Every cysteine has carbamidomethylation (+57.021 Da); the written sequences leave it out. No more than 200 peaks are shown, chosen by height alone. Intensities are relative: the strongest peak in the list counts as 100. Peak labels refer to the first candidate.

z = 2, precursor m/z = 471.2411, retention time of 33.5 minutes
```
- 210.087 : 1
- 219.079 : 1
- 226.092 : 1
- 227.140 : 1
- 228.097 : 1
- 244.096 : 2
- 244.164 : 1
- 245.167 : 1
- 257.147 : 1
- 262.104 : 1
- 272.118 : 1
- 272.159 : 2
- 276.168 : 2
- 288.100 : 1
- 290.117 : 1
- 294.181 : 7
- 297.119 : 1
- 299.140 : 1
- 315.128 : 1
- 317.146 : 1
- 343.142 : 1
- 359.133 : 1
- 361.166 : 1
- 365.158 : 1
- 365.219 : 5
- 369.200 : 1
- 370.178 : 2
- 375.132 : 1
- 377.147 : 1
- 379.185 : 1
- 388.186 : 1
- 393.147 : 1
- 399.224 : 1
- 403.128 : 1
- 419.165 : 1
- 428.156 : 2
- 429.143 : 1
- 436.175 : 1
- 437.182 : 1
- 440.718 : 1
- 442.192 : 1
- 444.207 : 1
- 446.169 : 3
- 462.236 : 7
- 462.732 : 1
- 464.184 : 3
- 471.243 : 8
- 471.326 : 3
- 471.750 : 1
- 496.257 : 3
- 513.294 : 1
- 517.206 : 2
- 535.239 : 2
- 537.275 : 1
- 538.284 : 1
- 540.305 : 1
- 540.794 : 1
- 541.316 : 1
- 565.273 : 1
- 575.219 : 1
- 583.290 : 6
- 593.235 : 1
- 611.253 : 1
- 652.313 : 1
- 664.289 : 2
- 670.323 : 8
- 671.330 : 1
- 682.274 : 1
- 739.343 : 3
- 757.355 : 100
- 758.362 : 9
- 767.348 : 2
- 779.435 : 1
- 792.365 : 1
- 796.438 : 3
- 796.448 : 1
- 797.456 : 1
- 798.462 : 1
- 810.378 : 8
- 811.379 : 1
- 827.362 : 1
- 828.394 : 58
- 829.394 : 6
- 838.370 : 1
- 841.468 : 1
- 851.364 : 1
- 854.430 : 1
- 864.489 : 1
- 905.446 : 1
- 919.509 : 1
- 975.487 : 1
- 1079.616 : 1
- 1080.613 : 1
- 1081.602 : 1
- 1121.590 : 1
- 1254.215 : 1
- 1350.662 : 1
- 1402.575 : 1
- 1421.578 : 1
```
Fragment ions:
  294.18 y_2 +FK
  365.22 y_3 +A
  496.26 y_4 +M
  583.29 y_5 +S
  670.32 y_6 +S
  757.36 y_7 +S
  379.19 y_7 2+
  828.39 y_8 +A
  272.16 b_3 +IAS
  565.27 y_5-H2O
  652.31 y_6-H2O
  739.34 y_7-H2O
  370.18 y_7-H2O 2+
  810.38 y_8-H2O
  244.16 a_3
  462.24 prec-H2O 2+
  462.73 prec-NH3 2+
  471.24 prec 2+
  219.08 SM internal
  262.10 SSS internal
  290.12 SMA internal
  377.15 SSMA internal
  393.15 SSSM internal
  437.18 SMAF internal
  671.33 y_6 M+1
  758.36 y_7 M+1
  811.38 y_8-H2O M+1
  829.39 y_8 M+1
Sequence: IASSSMAFK
Confidence: almost certain
Elemental formula: C41H68N10O13S
Mass error: -1.2 ppm
Bond coverage: 7 of 8
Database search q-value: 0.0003
Precursor neutral mass: 940.468 Da
Order taken from the database: F8-K9

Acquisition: The sample material stems from Oncorhynchus mykiss. enzyme=trypsin. The mass spectrometer was TripleTOF 5600.